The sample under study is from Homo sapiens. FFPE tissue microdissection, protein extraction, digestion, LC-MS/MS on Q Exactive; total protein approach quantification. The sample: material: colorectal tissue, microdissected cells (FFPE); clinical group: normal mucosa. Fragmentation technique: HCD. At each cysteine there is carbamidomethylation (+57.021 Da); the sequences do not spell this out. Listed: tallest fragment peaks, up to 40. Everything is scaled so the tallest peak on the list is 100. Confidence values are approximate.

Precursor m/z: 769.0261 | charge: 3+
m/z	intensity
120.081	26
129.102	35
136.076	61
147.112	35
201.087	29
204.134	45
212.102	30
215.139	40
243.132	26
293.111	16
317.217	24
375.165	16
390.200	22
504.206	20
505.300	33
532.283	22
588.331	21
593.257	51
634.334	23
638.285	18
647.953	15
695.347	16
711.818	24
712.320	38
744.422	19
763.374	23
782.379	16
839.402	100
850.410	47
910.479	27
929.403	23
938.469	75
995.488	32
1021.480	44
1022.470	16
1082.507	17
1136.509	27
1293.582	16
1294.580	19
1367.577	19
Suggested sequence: IRFDYSGVGSSDGNSEESTLGK [99%]
Modified residues: none
Calculated mass: 2304.0506 Da
Error: +2.5 ppm
Matched intensity: 65%
Cleavages seen: 16 of 21
Protein: Palmitoyl-protein thioesterase ABHD10, mitochondrial (ABHD10, Q9NUJ1)
Location: 108-129
Species: Homo sapiens
Neutral mass: 2304.056 Da
Explained peaks: 839.40 b7 | 938.47 b8 | 136.08 immonium Y | 850.41 y8 | 204.13 y2 | 1021.48 y10 | 215.14 internal-TL | 129.10 y1-H2O | 147.11 y1 | 505.30 y5 | 995.49 b9 | 910.48 a8 | 1136.51 y11 | 120.08 immonium F | 317.22 y3 | 634.33 y6 | 763.37 y7 | 532.28 b4 | 1367.58 y14 | 1082.51 b10 | 695.35 b5 | 782.38 b6